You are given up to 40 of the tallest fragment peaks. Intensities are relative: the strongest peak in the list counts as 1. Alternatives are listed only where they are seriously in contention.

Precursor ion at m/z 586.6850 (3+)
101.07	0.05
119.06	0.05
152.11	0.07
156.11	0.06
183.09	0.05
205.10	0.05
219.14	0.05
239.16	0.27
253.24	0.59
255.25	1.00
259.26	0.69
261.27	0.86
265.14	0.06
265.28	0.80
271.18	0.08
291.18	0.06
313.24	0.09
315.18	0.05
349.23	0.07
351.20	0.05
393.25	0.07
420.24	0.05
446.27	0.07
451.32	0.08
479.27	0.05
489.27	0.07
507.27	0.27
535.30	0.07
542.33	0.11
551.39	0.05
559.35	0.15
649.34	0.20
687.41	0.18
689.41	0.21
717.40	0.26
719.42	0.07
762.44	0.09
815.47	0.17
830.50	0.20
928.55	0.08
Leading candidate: [+304.2071]-DSPLLLQQISALR [99%]
Elemental formula: C72[13C]7H137N19[15N]2O23 | Calculated monoisotopic mass: 1757.0372 Da | Measured neutral mass: 1757.033 Da
Matched peaks:
* 446.27 = y4
* 559.35 = y5
* 687.41 = y6
* 815.47 = y7
* 928.55 = y8
* 420.24 = b1
* 507.27 = b2
* 717.40 = b4
* 830.50 = b5
* 271.18 = y2-NH3
* 542.33 = y5-NH3
* 479.27 = a2
* 689.41 = a4
* 101.07 = immonium Q

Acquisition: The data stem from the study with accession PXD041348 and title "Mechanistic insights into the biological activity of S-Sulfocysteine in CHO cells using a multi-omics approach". Sampled organism(s): Cricetulus griseus. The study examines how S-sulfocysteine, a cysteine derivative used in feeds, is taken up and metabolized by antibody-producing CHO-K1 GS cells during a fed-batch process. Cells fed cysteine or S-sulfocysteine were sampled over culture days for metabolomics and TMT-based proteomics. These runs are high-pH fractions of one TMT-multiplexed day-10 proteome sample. Sample details: run type: fraction series; strain: CHO-K1 GS; material: cells; extract: tryptic peptides, high pH reversed-phase fraction; fraction: fraction 4. The peptides come from proteins digested with trypsin. MS/MS acquired on timsTOF Pro.